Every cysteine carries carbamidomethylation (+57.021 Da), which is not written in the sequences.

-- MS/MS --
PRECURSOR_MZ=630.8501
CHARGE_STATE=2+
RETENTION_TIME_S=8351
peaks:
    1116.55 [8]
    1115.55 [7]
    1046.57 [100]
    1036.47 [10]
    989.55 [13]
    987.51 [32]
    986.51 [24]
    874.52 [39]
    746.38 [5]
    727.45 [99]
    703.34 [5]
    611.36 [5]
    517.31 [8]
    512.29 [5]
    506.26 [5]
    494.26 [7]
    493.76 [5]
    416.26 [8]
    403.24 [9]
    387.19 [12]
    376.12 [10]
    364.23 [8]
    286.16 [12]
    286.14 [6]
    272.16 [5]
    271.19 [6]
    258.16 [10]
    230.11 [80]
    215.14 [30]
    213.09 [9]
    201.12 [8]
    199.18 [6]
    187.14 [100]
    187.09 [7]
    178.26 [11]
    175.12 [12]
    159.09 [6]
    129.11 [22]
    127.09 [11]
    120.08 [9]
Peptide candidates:
  TLGDFPLTGAIR, 0.99
PTMs: none | Chemical formula: C57H93N15O17 | Mass error: -1.4 ppm | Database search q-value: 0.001 | Protein: Sulfate adenylyltransferase subunit 2 (cysD, Q2KB48) | Residues: 263-274 | Taxon: Rhizobium etli | Precursor neutral mass: 1259.686 Da
What each peak is:
y1 175.12
y4 416.26
y5 517.31
y7 727.45
y7^2 364.23
y8 874.52
y9 989.55
y10 1046.57
b2 215.14
b3 272.16
b4 387.19
a2 187.14
TGA internal 230.11
LGD internal 286.14
F immonium 120.08
Probable co-eluting peptide: VWMEDIEPYDVHLSR [z=3] - b2 286.16, y4 512.29, y5 611.36, y8 986.51, y9 1115.55

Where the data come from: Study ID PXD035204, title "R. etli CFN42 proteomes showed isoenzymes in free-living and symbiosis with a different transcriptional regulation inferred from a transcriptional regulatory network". The sample analysed here came from Rhizobium etli CFN 42. Recorded for this sample: strain: CFN42; material: free-living cells; setting: free-living culture; time: 6 h growth; medium: minimal medium with ammonium chloride and succinate. The digestion used trypsin. The instrument was LTQ, and the fragmentation method was HCD.